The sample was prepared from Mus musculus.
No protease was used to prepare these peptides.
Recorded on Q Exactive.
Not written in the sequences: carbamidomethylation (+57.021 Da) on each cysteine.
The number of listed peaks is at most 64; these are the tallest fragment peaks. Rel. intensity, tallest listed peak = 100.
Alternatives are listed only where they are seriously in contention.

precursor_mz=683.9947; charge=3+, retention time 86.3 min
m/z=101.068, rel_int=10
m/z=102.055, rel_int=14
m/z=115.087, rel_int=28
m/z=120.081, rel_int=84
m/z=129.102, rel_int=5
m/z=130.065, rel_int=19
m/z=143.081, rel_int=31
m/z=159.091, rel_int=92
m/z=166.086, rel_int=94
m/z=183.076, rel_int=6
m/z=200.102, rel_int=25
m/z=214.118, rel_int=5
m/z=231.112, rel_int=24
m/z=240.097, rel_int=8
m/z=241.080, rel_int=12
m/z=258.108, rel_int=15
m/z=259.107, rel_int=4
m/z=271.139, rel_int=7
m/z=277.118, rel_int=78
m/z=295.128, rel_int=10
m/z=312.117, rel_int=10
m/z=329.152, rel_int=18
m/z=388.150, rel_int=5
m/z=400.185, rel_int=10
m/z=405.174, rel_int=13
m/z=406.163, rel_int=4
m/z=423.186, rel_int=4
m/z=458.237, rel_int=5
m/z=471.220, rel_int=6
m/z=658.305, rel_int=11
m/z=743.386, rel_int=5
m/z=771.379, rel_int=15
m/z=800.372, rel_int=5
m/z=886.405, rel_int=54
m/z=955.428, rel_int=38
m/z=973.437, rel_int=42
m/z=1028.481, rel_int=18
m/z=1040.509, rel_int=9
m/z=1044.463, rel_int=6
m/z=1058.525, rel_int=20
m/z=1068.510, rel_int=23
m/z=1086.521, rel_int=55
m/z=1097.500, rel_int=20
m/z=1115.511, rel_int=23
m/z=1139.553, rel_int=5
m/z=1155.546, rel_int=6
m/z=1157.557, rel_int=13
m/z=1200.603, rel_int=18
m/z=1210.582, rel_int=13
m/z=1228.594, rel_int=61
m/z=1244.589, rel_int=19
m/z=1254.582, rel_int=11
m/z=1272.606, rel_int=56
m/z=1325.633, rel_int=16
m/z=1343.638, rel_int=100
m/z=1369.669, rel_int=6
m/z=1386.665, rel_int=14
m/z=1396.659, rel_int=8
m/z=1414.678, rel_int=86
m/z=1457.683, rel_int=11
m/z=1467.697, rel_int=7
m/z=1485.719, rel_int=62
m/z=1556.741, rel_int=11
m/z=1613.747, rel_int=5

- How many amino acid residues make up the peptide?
  19 residues in total.

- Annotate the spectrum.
  102.055: immonium E
115.087: a(2)
120.081: immonium F
143.081: b(2)
159.091: immonium W
166.086: y(1)
200.102: internal AQ
214.118: internal AAA
240.097: internal QE-H2O
258.108: internal QE
271.139: internal AAQ
277.118: y(2)-H2O
295.128: y(2)
405.174: y(3)-H2O
406.163: y(3)-NH3
423.186: y(3)
458.237: internal SLWA
800.372: b(8)
1028.481: b(10)
1097.500: b(11)-H2O
1115.511: b(11)
1200.603: a(12)
1210.582: b(12)-H2O
1228.594: b(12)
1396.659: b(13)-H2O
1414.678: b(13)
1467.697: b(14)-H2O
1485.719: b(14)
1556.741: b(15)

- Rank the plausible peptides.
  AAPGDRTMLDSLWAAAQEF
Confidence: 0.99
Other candidates: none found

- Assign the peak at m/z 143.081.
  The peak at m/z 143.081 is assigned to b(2), which represents the first 2 residues (AA), charge 1+.